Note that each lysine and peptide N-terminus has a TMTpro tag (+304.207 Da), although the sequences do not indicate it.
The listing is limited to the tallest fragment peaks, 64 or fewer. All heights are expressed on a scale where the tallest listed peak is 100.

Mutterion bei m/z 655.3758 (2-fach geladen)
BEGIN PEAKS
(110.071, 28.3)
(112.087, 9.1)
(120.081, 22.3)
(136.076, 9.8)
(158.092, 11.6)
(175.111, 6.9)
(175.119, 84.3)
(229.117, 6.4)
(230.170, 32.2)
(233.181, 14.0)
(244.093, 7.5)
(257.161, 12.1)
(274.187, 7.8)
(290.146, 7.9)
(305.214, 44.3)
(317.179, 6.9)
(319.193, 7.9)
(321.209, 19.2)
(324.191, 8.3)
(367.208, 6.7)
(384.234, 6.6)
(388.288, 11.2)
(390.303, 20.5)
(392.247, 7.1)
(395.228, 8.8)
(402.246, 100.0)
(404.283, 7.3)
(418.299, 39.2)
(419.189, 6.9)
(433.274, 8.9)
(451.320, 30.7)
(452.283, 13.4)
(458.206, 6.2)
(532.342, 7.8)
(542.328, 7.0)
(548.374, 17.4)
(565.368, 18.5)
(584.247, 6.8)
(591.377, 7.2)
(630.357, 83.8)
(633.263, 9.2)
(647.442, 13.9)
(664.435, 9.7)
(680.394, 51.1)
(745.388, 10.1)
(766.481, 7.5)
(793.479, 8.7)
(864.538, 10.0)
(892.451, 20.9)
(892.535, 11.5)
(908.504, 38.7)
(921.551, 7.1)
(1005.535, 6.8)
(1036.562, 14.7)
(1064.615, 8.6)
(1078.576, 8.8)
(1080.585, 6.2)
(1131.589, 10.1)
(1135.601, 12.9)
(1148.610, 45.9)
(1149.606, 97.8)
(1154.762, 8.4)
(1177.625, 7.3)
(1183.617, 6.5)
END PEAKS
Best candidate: IFDLDQVR (0.99)
Mods: only the fixed ones
Calculated mass: 1308.7362 Da
Share of listed intensity explained: 51%
Cleavages seen: 7 of 7
Source protein: Dynein, axonemal, heavy chain 10 (Dnah10, D3YYQ8)
Protein positions: 4334-4341
Organism: Mus musculus
Precursor neutral mass: 1308.737 Da
Residues whose order the peaks leave open: none
Matched peaks:
mz,ion
175.119,y1
274.187,y2
402.246,y3
630.357,y5
745.388,y6
892.451,y7
418.299,b1
565.368,b2
680.394,b3
793.479,b4
908.504,b5
1036.562,b6
158.092,y1-NH3
257.161,y2-NH3
384.234,y3-H2O
390.303,a1
229.117,DL internal
244.093,DQ internal
112.087,imm R-NH3
120.081,imm F
305.214,cleaved tag

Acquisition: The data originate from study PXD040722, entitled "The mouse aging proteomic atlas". Derived from Mus musculus. Conditions of this sample: strain: C57BL/6J; genotype: wild type; mixed in run: ages 6, 15, 24 and 30 months. Proteins were cut into peptides with trypsin. Analysis was carried out on Orbitrap Fusion Lumos.